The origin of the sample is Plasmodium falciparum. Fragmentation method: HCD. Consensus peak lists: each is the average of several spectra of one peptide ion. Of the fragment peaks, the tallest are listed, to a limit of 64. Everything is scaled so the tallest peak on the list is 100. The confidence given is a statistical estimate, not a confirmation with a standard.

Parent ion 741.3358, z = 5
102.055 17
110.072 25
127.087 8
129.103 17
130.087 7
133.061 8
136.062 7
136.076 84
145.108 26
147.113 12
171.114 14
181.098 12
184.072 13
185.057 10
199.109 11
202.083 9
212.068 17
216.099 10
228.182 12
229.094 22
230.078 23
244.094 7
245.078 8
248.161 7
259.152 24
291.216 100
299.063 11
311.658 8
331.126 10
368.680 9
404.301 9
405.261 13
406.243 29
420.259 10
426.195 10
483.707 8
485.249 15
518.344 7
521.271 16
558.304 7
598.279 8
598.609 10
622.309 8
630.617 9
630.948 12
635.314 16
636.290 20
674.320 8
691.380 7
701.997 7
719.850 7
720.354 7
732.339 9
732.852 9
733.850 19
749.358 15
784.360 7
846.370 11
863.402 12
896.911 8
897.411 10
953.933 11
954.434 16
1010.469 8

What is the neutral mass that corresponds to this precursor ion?
By the relation M = (m/z − 1.00728) × 5, M is 3701.643 Da.

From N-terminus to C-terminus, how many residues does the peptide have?
Residues: 28.

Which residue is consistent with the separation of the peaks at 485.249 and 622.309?
Delta = 137.060; match: histidine (H) (residue mass 137.059).

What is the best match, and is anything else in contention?
[iTRAQ4plex]-NPEHNDDNNK[iTRAQ4plex]PNDNLTNDEPTYNNNDDK[iTRAQ4plex] (prob. 99%)

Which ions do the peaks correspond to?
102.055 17 Imm-E
110.072 25 Imm-H
127.087 8 ?
129.103 17 ?
130.087 7 ?
133.061 8 ?
136.062 7 ?
136.076 84 Imm-Y
145.108 26 cleaved tag
147.113 12 ?
171.114 14 int. PT-CO
181.098 12 int. PT-H2O
184.072 13 ?
185.057 10 ?
199.109 11 int. PT
202.083 9 int. ND-CO
212.068 17 ?
216.099 10 int. TN
228.182 12 ?
229.094 22 int. NN
230.078 23 int. ND
244.094 7 ?
245.078 8 int. DE
248.161 7 ?
259.152 24 b1+
291.216 100 y1+
299.063 11 ?
311.658 8 b4++
331.126 10 int. TND
368.680 9 b5++
404.301 9 ?
405.261 13 ?
406.243 29 y2+
420.259 10 ?
426.195 10 b6++
483.707 8 b7++
485.249 15 b3+
518.344 7 ?
521.271 16 y3+
558.304 7 ?
598.279 8 b13+++
598.609 10 b13+++ M+1
622.309 8 b4+
630.617 9 ?
630.948 12 ?
635.314 16 y4+
636.290 20 b14+++
674.320 8 ?
691.380 7 ?
701.997 7 ?
719.850 7 ?
720.354 7 ?
732.339 9 ?
732.852 9 ?
733.850 19 b10++
749.358 15 y5+
784.360 7 ?
846.370 11 y6-NH3+
863.402 12 y6+
896.911 8 b13++
897.411 10 b13++ M+1
953.933 11 b14++
954.434 16 b14++ M+1
1010.469 8 b15++